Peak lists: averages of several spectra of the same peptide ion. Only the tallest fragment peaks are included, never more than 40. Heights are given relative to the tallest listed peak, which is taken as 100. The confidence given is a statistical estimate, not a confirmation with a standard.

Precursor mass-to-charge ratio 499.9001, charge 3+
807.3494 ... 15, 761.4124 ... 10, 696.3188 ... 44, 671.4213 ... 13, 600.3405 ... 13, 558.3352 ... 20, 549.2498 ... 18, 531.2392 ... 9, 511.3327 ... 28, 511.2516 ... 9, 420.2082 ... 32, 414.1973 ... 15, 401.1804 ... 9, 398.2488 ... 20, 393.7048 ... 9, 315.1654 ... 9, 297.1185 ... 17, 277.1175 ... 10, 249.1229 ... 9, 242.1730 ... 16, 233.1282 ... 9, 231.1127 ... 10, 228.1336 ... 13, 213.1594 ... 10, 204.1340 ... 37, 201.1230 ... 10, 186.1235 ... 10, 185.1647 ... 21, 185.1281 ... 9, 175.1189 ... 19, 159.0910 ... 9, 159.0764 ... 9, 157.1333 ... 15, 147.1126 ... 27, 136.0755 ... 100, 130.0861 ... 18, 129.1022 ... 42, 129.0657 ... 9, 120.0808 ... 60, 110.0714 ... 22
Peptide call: INEGPYQFESEGK
ID confidence: 0.99
Modified residues: none; Formula: C66H96N16O24; Calculated monoisotopic mass: 1496.6783 Da; Bonds covered: 8 of 12; From protein: Long-chain fatty acid transport protein (fadL, P10384)
Annotated peaks:
ion	m/z
y1	147.1126
y2	204.1340
y4	420.2082
y5	549.2498
y6	696.3188
b2	228.1336
b4	414.1973
b5	511.2516
y1-H2O	129.1022
y1-NH3	130.0861
y2-H2O	186.1235
y3-H2O	315.1654
y5-H2O	531.2392
y7-NH3	807.3494
int FE-CO	249.1229
int FE	277.1175
Imm-F	120.0808
Imm-Y	136.0755

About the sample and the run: The sample was sourced from Escherichia coli. Ions fragmented via HCD.